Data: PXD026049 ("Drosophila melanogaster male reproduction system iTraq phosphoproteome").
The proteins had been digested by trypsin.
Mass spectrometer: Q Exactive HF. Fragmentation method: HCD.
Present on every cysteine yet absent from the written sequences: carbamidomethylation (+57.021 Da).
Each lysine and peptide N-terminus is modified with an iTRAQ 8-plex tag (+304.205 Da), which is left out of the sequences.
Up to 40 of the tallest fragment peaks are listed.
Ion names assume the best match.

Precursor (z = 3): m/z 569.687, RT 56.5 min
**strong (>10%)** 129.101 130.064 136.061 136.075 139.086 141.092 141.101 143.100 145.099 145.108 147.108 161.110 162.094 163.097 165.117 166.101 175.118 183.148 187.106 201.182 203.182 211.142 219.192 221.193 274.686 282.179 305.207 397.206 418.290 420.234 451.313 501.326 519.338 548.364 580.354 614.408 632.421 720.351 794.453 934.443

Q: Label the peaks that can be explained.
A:
m/z 451.313: y1
m/z 580.354: y2
m/z 794.453: y4
m/z 418.290: b1
m/z 519.338: b2
m/z 632.421: b3
m/z 501.326: b2-18
m/z 614.408: b3-18
m/z 282.179: int. PLA
m/z 397.206: int. PLAD
m/z 305.207: tag ion

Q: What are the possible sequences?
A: ITIPLADVEK
Est. probability: 0.99